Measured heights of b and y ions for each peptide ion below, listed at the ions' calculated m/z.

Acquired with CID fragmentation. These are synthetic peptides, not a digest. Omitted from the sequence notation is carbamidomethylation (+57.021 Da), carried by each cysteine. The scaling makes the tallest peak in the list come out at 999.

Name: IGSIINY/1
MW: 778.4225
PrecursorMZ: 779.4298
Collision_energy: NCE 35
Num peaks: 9
258.14 130 b3
296.12 230 y2
371.23 829 b4
409.21 599 y3
484.31 999 b5
522.29 80 y4
598.36 799 b6
609.32 180 y5
666.35 60 y6

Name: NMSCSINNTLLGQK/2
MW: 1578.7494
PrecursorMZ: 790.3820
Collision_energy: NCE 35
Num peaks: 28
246.09 70 b2
332.19 340 y3
333.12 70 b3
387.23 20 y7^2
445.28 270 y4
493.15 100 b4
500.79 10 y9^2
544.31 40 y10^2
558.36 180 y5
580.19 50 b5
624.32 100 y11^2
659.41 300 y6
667.84 559 y12^2
693.27 220 b6
733.36 140 y13^2
773.45 999 y7
807.31 60 b7
887.49 939 y8
921.36 100 b8
1000.58 250 y9
1022.40 70 b9
1087.61 500 y10
1135.49 130 b10
1247.64 300 y11
1248.57 380 b11
1305.59 30 b12
1334.67 470 y12
1433.65 150 b13

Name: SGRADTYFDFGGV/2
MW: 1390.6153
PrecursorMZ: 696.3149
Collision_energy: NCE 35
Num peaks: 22
232.13 100 y3
376.17 10 b7^2
379.20 270 y4
449.71 20 b8^2
487.23 20 b5
494.22 310 y5
507.22 100 b9^2
580.75 400 b10^2
588.27 430 b6
609.26 659 b11^2
624.29 210 y11^2
637.78 999 b12^2
641.29 500 y6
652.80 110 y12^2
751.34 569 b7
804.36 180 y7
898.41 759 b8
905.40 30 y8
1013.43 779 b9
1160.50 679 b10
1217.52 170 b11
1274.54 60 b12

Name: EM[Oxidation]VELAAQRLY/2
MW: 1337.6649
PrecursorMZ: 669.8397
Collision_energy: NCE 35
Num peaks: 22
277.09 60 b2
295.17 130 y2
376.15 80 b3
417.75 20 y7^2
451.27 470 y3
482.27 90 y8^2
505.20 140 b4
522.76 649 b9^2
531.80 70 y9^2
579.32 999 y4
605.32 120 y10^2
618.28 150 b5
650.36 859 y5
689.32 110 b6
721.40 749 y6
760.35 140 b7
834.48 350 y7
888.41 120 b8
963.53 200 y8
1044.51 160 b9
1062.59 160 y9
1157.60 10 b10